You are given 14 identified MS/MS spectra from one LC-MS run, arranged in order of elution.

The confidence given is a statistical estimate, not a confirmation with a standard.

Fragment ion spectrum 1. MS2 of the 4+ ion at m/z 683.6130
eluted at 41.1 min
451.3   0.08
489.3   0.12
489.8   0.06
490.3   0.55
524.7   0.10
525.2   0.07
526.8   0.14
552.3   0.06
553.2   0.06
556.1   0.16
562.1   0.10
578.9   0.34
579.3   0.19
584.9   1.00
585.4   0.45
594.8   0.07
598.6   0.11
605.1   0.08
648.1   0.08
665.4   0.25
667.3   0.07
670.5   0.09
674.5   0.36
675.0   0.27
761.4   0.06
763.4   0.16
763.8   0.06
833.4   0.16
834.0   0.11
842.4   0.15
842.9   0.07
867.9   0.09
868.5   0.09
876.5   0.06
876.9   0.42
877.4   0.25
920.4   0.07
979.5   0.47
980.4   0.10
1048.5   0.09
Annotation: 451.3 = y1, 490.3 = b2, 552.3 = y2, 594.8 = b10-H2O²⁺, 605.1 = y12³⁺, 667.3 = y3, 763.8 = y8²⁺, 842.4 = y10²⁺, 876.9 = b12²⁺, 920.4 = b6, 979.5 = y6, 980.4 = y6 isotope, 1048.5 = b8
Proposed sequence: [TMTpro]-QGADDEGAGTNK[TMTpro]PSQDTK[TMTpro]
Match probability: 0.99
PTMs: a TMTpro tag on the N-terminus, a TMTpro tag on K12 and a TMTpro tag on K18; Error: -0.5 ppm; Explained intensity: 31%; Organism: Streptomyces formicae

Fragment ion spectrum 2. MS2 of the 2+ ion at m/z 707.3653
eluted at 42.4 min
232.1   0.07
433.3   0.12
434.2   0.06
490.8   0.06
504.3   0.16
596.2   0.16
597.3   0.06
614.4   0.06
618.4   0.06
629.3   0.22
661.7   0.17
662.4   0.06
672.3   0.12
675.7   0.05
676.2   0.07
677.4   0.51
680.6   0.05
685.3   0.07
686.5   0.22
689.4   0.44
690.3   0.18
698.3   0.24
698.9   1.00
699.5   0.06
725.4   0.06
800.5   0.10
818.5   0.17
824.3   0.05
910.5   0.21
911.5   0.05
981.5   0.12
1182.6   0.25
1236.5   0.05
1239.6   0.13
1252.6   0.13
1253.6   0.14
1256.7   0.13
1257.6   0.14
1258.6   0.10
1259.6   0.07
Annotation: 490.8 = y7²⁺, 596.2 = y4, 597.3 = y4 isotope, 672.3 = b3-NH3, 689.4 = b3, 690.3 = b3 isotope, 698.3 = parent-H2O²⁺, 725.4 = y5, 800.5 = b4-H2O, 818.5 = b4, 824.3 = y6, 1239.6 = b7
Proposed sequence: [TMTpro]-ERVENC[Carbamidomethyl]FR
Match probability: 0.99
PTMs: a TMTpro tag on the N-terminus and carbamidomethylation on C6; Error: +0.4 ppm; Explained intensity: 29%; Organism: Streptomyces formicae

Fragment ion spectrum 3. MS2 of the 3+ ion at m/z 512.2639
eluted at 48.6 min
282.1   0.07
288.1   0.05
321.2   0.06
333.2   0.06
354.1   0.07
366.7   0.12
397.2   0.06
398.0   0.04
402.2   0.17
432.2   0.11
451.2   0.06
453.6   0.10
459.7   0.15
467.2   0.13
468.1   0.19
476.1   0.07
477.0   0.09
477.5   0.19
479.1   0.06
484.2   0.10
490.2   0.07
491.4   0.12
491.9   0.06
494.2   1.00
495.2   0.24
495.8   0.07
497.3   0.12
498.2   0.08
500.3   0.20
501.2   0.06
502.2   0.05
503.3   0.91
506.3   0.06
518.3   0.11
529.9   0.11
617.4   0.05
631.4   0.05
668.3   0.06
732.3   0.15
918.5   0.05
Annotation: 366.7 = y6²⁺, 402.2 = y7²⁺ or b5²⁺, 459.7 = b6²⁺, 467.2 = y8²⁺, 500.3 = y4-H2O or b7-H2O²⁺, 518.3 = y4, 617.4 = y5, 732.3 = y6 or b4, 918.5 = b6
Proposed sequence: [TMTpro]-ALNEADVDNNR
Match probability: 0.90
PTMs: a TMTpro tag on the N-terminus; Error: -0.6 ppm; Explained intensity: 20%; Organism: Streptomyces formicae

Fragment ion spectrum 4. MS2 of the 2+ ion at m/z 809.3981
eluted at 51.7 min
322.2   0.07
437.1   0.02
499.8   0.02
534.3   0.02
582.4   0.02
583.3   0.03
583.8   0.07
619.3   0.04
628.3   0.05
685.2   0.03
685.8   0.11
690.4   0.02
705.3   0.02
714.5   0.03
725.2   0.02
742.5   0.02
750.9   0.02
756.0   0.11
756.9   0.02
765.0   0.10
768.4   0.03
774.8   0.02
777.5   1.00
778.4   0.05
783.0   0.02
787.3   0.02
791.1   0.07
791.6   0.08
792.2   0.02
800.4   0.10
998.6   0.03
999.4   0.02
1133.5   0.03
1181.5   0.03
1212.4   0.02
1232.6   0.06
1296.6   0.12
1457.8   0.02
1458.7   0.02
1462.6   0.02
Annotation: 322.2 = y2, 619.3 = b3, 690.4 = b4, 791.6 = b5, 800.4 = parent-H2O²⁺, 1181.5 = b9, 1296.6 = b10
Proposed sequence: [TMTpro]-TNVATM[Oxidation]GADDFR
Match probability: 0.99
PTMs: a TMTpro tag on the N-terminus and oxidation on M6; Error: +1.7 ppm; Explained intensity: 17%; Organism: Streptomyces formicae

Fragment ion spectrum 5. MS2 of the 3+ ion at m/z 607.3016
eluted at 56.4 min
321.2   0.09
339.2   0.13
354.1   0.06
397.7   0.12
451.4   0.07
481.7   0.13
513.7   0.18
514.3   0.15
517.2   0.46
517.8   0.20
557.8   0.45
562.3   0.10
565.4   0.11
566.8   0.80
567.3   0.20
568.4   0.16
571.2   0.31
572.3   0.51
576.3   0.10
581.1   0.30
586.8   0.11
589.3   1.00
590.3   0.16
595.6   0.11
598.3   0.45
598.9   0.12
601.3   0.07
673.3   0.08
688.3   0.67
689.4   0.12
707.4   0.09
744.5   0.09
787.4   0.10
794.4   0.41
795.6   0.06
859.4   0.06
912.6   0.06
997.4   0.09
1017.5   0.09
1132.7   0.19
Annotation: 397.7 = b5²⁺, 481.7 = b7²⁺, 517.2 = b8²⁺, 557.8 = b9-H2O²⁺, 566.8 = b9²⁺, 601.3 = parent-H2O³⁺, 688.3 = y6, 707.4 = b4, 787.4 = y7, 794.4 = b5, 912.6 = y9-NH3, 1132.7 = b9
Proposed sequence: [TMTpro]-TDDASPAAVPESEQV
Match probability: 0.90
PTMs: a TMTpro tag on the N-terminus; Error: +1.2 ppm; Explained intensity: 40%; Organism: Streptomyces formicae

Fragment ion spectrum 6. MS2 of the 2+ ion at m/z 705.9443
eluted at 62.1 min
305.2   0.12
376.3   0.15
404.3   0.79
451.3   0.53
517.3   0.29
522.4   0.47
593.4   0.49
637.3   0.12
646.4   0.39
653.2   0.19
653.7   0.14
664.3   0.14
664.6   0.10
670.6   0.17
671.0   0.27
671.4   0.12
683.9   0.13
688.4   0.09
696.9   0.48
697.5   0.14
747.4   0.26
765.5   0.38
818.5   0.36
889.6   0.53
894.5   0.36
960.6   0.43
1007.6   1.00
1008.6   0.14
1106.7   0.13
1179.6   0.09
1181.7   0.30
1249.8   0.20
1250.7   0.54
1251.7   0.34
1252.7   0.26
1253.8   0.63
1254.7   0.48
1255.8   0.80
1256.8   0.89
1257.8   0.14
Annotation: 376.3 = a1, 404.3 = b1, 451.3 = y1, 517.3 = b2, 522.4 = y2, 593.4 = y3, 646.4 = b3, 664.3 = y4, 696.9 = parent-H2O²⁺, 747.4 = b4, 765.5 = y5, 818.5 = b5, 889.6 = b6, 894.5 = y6, 960.6 = b7, 1007.6 = y7, 1008.6 = y7 isotope
Proposed sequence: [TMTpro]-VLETAAAK[TMTpro]
Match probability: 0.99
PTMs: a TMTpro tag on the N-terminus and a TMTpro tag on K8; Error: +0.1 ppm; Explained intensity: 53%; Organism: Streptomyces formicae

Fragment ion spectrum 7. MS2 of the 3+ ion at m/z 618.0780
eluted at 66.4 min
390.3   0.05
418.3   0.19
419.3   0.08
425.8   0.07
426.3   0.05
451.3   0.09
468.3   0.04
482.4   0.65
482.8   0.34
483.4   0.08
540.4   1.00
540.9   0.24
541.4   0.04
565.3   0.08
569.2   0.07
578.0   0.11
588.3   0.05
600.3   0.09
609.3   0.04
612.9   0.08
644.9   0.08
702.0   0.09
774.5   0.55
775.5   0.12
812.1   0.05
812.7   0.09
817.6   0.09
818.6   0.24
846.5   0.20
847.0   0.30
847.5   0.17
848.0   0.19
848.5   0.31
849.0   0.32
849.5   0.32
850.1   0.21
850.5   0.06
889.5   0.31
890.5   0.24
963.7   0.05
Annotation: 425.8 = b2²⁺, 451.3 = y1, 482.4 = b3²⁺, 565.3 = y2, 889.5 = y5, 963.7 = b3
Proposed sequence: [TMTpro]-K[TMTpro]LLPNINK[TMTpro]
Match probability: 0.99
PTMs: a TMTpro tag on the N-terminus, a TMTpro tag on K1 and a TMTpro tag on K8; Error: -0.3 ppm; Explained intensity: 17%; Organism: Streptomyces formicae

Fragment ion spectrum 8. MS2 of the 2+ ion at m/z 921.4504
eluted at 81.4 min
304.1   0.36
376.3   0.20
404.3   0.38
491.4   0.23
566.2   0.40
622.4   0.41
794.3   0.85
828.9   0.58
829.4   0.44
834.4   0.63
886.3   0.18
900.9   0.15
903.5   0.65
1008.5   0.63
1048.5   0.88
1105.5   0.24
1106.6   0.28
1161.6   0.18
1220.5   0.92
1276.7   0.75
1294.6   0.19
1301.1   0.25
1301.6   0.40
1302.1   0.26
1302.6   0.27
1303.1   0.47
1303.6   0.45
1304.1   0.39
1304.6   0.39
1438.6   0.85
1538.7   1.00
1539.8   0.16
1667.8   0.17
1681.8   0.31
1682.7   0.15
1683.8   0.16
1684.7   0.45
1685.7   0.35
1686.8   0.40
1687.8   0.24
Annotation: 304.1 = y2, 376.3 = a1, 404.3 = b1, 491.4 = b2, 566.2 = y4, 622.4 = b3, 794.3 = y6, 834.4 = b5, 1008.5 = y8, 1048.5 = b7, 1105.5 = y9-H2O, 1161.6 = b8, 1220.5 = y10, 1276.7 = b9, 1438.6 = y12, 1538.7 = b11, 1539.8 = b11 isotope, 1667.8 = b12
Proposed sequence: [TMTpro]-VSMPDVDIDFDER
Match probability: 0.99
PTMs: a TMTpro tag on the N-terminus; Error: +1.3 ppm; Explained intensity: 55%

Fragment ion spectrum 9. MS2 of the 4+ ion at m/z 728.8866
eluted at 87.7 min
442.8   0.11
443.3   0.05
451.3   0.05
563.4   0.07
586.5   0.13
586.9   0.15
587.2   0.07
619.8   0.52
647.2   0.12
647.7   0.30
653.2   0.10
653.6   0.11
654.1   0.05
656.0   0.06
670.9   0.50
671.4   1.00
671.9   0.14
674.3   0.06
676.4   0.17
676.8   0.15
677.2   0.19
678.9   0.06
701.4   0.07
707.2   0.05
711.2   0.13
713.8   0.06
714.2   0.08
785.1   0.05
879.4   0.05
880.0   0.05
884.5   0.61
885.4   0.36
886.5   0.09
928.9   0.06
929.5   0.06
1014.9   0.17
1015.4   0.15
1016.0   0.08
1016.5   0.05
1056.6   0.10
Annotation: 442.8 = y8²⁺, 674.3 = y6, 678.9 = y16³⁺, 707.2 = b3, 714.2 = b7²⁺, 879.4 = b5, 884.5 = y8, 885.4 = y8 isotope, 928.9 = b11²⁺, 1014.9 = b13²⁺, 1056.6 = y10
Proposed sequence: [TMTpro]-DWTDGK[TMTpro]DPYAVTAPLLDVDGR
Match probability: 0.90
PTMs: a TMTpro tag on the N-terminus and a TMTpro tag on K6; Error: -1.4 ppm; Explained intensity: 27%; Organism: Streptomyces formicae

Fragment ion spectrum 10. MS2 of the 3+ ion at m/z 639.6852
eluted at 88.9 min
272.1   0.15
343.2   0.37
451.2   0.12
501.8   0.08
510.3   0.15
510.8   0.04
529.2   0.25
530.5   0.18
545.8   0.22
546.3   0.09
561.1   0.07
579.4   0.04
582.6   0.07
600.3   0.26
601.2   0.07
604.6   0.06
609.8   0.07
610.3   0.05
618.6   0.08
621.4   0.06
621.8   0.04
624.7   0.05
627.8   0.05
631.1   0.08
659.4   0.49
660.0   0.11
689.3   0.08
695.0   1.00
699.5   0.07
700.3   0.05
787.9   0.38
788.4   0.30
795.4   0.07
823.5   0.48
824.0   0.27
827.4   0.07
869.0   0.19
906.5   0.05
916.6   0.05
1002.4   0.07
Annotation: 272.1 = y2, 343.2 = y3, 510.3 = b6²⁺, 529.2 = y4, 545.8 = b7²⁺, 600.3 = y5, 601.2 = y5 isotope, 609.8 = b8²⁺, 621.4 = y11²⁺, 659.4 = b9²⁺, 695.0 = b10²⁺, 699.5 = y6, 787.9 = b11²⁺, 823.5 = b12²⁺, 827.4 = y7, 906.5 = b5
Proposed sequence: [TMTpro]-EIETELAQVAWAPR
Match probability: 0.90
PTMs: a TMTpro tag on the N-terminus; Error: +0.5 ppm; Explained intensity: 64%; Organism: Streptomyces formicae

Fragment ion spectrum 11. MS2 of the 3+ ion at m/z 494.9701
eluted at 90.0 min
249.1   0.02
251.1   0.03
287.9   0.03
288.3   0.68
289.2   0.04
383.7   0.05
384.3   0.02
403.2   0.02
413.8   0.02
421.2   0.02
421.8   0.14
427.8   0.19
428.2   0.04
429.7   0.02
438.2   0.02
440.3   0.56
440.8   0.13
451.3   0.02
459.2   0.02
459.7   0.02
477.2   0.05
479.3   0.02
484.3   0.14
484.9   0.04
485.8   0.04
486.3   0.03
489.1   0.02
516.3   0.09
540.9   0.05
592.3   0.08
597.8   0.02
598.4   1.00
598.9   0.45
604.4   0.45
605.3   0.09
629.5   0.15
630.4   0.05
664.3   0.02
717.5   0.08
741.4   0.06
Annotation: 288.3 = y2, 383.7 = y6²⁺, 427.8 = b5²⁺, 440.3 = y7²⁺, 484.3 = b6²⁺, 516.3 = y4, 540.9 = b7²⁺, 598.4 = b8²⁺, 604.4 = b3, 605.3 = b3 isotope, 629.5 = y5, 630.4 = y5 isotope, 717.5 = b4
Proposed sequence: [TMTpro]-LADLHLLDLR
Match probability: 0.99
PTMs: a TMTpro tag on the N-terminus; Error: -0.4 ppm; Explained intensity: 71%

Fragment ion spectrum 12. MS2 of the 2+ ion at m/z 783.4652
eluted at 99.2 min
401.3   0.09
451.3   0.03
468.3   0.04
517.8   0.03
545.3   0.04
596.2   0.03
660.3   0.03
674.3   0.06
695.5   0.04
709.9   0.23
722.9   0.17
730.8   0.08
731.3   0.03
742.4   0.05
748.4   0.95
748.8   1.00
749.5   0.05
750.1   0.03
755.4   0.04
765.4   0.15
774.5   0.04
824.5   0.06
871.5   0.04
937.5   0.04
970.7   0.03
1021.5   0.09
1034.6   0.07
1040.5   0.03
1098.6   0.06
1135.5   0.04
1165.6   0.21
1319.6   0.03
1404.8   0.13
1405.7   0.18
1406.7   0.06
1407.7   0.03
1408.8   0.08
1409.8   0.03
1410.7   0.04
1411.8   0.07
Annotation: 401.3 = y3, 468.3 = b1, 695.5 = b3, 742.4 = y6, 774.5 = parent-H2O²⁺, 824.5 = b4, 871.5 = y7, 937.5 = b5, 970.7 = y8, 1098.6 = y9, 1165.6 = b7
Proposed sequence: [TMTpro]-YQVELLDLIR
Match probability: 0.90
PTMs: a TMTpro tag on the N-terminus; Error: +0.6 ppm; Explained intensity: 16%; Organism: Streptomyces formicae

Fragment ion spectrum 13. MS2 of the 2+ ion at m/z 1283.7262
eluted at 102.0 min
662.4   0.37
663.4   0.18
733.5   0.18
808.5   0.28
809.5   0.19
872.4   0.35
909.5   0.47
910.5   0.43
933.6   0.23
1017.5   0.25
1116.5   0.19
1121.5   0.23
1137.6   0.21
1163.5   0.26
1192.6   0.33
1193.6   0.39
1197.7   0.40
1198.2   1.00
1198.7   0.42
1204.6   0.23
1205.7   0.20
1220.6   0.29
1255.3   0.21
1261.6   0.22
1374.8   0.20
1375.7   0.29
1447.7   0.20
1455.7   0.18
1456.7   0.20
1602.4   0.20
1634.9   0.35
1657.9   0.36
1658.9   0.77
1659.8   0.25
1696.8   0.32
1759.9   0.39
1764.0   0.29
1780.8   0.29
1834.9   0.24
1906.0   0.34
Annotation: 662.4 = y4, 663.4 = y4 isotope, 733.5 = y5, 808.5 = b5, 809.5 = b5 isotope, 909.5 = b6, 933.6 = y7, 1192.6 = b9, 1204.6 = y10, 1205.7 = y10 isotope, 1374.8 = y12, 1657.9 = y15
Proposed sequence: [TMTpro]-LFGSVTPADVASAIEAAGGPK[TMTpro]
Match probability: 0.90
PTMs: a TMTpro tag on the N-terminus and a TMTpro tag on K21; Error: +3.1 ppm; Explained intensity: 26%; Organism: Streptomyces formicae

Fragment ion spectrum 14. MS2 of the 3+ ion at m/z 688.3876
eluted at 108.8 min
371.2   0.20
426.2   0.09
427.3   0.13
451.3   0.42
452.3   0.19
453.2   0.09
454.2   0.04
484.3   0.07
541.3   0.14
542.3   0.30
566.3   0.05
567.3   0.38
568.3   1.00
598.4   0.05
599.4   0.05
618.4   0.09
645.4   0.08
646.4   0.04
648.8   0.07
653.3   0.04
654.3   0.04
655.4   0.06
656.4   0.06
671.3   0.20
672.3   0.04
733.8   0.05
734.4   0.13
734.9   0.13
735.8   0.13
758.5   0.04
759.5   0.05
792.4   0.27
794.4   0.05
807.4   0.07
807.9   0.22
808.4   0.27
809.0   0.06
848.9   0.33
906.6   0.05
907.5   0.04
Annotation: 451.3 = y1, 598.4 = y2, 645.4 = b4, 646.4 = b4 isotope, 653.3 = y8²⁺, 655.4 = y3, 758.5 = b5, 759.5 = y10²⁺
Proposed sequence: [TMTpro]-GLAVLFC[Carbamidomethyl]DLDGFK[TMTpro]
Match probability: 0.90
PTMs: a TMTpro tag on the N-terminus, carbamidomethylation on C7 and a TMTpro tag on K13; Error: -0.4 ppm; Explained intensity: 13%

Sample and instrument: The sample was prepared from Streptomyces formicae. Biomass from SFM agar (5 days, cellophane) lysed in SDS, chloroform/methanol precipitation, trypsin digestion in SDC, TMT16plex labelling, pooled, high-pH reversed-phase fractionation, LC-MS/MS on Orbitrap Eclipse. Sample conditions: material: whole-cell biomass; medium: SFM agar; time: 5 days growth. The protease here was trypsin. Setup: Orbitrap Eclipse, CID. Low-resolution MS/MS; allow 0.5 m/z on fragment masses.